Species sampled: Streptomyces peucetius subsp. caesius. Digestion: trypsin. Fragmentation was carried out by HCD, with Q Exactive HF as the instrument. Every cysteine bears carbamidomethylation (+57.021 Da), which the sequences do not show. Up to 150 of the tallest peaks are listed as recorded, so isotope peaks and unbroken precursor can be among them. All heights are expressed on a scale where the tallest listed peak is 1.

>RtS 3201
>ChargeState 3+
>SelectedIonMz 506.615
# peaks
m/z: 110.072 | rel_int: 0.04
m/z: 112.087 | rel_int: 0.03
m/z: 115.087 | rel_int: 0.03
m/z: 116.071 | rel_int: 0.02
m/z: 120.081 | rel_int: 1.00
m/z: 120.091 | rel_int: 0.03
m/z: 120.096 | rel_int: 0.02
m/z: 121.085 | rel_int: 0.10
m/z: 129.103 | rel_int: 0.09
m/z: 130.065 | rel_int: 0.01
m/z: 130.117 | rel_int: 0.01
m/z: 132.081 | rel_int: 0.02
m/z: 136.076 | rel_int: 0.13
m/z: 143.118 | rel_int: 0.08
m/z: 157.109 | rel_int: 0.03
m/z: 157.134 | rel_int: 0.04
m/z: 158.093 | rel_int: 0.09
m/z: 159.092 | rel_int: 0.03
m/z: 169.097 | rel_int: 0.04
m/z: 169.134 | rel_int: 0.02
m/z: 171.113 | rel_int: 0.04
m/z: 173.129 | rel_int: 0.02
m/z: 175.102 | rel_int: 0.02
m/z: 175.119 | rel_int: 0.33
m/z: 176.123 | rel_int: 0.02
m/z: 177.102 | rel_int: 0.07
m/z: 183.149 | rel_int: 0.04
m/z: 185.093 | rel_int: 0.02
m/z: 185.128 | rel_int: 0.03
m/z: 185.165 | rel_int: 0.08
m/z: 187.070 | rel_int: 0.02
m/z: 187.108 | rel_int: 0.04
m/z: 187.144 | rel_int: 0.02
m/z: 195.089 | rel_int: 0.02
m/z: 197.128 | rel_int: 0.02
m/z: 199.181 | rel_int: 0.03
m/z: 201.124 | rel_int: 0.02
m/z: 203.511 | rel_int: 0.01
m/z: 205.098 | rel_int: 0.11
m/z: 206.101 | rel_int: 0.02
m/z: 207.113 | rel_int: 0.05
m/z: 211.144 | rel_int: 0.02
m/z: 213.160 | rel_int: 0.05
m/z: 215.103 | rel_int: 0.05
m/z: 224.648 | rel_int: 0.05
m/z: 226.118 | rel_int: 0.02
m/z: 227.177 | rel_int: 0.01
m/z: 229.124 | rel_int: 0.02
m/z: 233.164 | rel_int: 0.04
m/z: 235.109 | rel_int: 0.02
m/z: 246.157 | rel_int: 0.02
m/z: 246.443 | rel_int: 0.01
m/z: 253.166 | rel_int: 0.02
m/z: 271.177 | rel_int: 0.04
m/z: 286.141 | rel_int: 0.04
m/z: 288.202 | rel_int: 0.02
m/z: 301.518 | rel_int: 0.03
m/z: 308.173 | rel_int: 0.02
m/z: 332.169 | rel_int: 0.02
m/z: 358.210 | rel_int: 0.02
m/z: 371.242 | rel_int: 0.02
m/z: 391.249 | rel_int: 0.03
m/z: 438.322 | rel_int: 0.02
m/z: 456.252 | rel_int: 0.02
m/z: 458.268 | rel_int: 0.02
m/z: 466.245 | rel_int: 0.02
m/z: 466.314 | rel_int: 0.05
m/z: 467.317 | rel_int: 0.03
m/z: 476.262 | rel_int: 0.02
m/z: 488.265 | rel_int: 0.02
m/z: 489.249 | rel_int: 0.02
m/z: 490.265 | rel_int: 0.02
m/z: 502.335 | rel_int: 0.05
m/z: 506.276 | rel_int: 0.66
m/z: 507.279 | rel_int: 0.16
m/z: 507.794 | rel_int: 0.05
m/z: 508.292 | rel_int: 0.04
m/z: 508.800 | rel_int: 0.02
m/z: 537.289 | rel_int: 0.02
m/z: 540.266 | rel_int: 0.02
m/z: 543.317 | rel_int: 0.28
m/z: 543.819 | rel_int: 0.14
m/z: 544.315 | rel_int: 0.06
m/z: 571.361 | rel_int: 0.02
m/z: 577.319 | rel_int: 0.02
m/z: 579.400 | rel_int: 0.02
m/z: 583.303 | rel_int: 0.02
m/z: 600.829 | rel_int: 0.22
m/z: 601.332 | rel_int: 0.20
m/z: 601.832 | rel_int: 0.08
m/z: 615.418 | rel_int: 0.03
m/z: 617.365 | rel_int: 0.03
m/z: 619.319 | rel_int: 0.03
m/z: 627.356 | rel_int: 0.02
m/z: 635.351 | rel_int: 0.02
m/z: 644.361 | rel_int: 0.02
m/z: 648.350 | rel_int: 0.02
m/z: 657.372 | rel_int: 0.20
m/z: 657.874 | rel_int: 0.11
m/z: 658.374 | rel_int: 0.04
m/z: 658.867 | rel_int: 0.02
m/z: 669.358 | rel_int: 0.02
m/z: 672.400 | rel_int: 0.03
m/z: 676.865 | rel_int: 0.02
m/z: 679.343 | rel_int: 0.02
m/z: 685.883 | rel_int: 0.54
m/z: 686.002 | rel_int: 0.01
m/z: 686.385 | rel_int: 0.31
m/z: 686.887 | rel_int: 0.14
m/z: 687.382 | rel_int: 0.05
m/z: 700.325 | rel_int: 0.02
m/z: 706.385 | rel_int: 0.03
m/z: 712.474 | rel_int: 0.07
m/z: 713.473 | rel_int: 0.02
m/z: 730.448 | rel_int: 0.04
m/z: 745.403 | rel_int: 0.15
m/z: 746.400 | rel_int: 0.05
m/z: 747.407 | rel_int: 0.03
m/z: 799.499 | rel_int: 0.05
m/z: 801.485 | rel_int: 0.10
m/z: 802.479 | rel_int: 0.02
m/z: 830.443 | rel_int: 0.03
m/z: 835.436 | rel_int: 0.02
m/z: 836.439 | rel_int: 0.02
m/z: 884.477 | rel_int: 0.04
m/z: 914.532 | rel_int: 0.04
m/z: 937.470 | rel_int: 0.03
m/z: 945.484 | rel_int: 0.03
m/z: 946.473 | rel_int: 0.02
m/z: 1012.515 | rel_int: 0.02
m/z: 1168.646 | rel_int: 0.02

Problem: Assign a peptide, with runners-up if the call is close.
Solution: {"FGLDAIRPASMLAR": 0.99}

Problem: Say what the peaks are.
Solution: 120.081 [imm F], 685.883 [y13^2], 175.119 [y1], 686.385 [y13^2+i], 543.317 [y10^2], 600.829 [y11^2], 657.372 [y12^2], 601.332 [y11^2+i], 745.403 [y7], 543.819 [y10^2+i], 686.887 [y13^2+2i], 657.874 [y12^2+i], 205.098 [b2], 121.085 [imm F+i], 158.093 [y1-NH3], 143.118 [int. GL-CO], 601.832 [y11^2+2i], 177.102 [a2], 544.315 [y10^2+2i], 658.374 [y12^2+2i], 157.134 [int. AI-CO], 169.097 [int. PA], 286.141 [int. GLD], 171.113 [int. GL], 884.477 [y8-NH3], 112.087 [imm R-NH3], 185.128 [int. AI], 157.109 [y1-H2O], 246.157 [y2], 187.070 [int. DA], 176.123 [y1+i], 577.319 [y5], 648.350 [y6], 206.101 [b2+i]
Apparently also in the isolation window: RVPIITEAEFLAR, charge 3, m/z 505.63; its peaks: 466.314 [b4], 579.400 [b5], 635.351 [y5], 706.385 [y6], 835.436 [y7]